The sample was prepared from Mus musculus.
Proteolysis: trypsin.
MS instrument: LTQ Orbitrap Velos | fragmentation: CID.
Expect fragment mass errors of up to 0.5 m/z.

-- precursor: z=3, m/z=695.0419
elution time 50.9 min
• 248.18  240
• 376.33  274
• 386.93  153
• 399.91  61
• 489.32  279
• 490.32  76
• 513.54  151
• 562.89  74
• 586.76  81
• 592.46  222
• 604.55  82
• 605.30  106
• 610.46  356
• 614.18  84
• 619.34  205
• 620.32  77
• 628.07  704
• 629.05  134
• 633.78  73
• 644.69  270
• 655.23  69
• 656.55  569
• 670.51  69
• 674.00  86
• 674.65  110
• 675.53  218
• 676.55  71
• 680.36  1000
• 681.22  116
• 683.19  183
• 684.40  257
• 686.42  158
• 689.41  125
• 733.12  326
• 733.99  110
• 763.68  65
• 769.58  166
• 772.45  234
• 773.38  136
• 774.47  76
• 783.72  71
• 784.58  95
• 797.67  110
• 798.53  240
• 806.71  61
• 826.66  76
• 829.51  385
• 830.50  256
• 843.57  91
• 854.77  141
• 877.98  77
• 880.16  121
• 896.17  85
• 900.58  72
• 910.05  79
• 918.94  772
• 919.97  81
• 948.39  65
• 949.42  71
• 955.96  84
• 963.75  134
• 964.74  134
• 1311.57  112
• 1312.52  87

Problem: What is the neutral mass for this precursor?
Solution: 2082.104 Da, i.e. (m/z − 1.00728) × 3.

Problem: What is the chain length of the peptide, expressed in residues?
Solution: Peptide length = 14 residues.

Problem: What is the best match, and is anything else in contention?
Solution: [TMT6plex]-C[Nethylmaleimide]TTDHISAAGPWLK[TMT6plex]
Chance of being right: 99%

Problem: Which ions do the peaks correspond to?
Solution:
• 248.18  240 ?
• 376.33  274 y1
• 386.93  153 y4^2+
• 399.91  61 ?
• 489.32  279 y2
• 490.32  76 y2 isotope
• 513.54  151 b6^2+
• 562.89  74 ?
• 586.76  81 y9^2+
• 592.46  222 b8^2+
• 604.55  82 ?
• 605.30  106 ?
• 610.46  356 ?
• 614.18  84 ?
• 619.34  205 ?
• 620.32  77 ?
• 628.07  704 b9^2+
• 629.05  134 ?
• 633.78  73 ?
• 644.69  270 ?
• 655.23  69 y10^2+
• 656.55  569 b10^2+
• 670.51  69 ?
• 674.00  86 ?
• 674.65  110 ?
• 675.53  218 y3
• 676.55  71 y3 isotope
• 680.36  1000 ?
• 681.22  116 ?
• 683.19  183 ?
• 684.40  257 ?
• 686.42  158 ?
• 689.41  125 p-H2O^3+
• 733.12  326 ?
• 733.99  110 ?
• 763.68  65 ?
• 769.58  166 ?
• 772.45  234 y4
• 773.38  136 y4 isotope
• 774.47  76 ?
• 783.72  71 ?
• 784.58  95 ?
• 797.67  110 ?
• 798.53  240 ?
• 806.71  61 ?
• 826.66  76 ?
• 829.51  385 y5
• 830.50  256 y5 isotope
• 843.57  91 ?
• 854.77  141 b13^2+
• 877.98  77 ?
• 880.16  121 ?
• 896.17  85 ?
• 900.58  72 y6
• 910.05  79 ?
• 918.94  772 ?
• 919.97  81 ?
• 948.39  65 ?
• 949.42  71 ?
• 955.96  84 ?
• 963.75  134 ?
• 964.74  134 ?
• 1311.57  112 b10
• 1312.52  87 b10 isotope

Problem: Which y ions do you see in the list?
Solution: y1, y2, y3, y4, y5, y6, y9 and y10.

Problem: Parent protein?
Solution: Aconitate hydratase, mitochondrial (Aco2, Q99KI0), residues 592 to 605.

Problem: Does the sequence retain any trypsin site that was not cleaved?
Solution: Zero missed sites.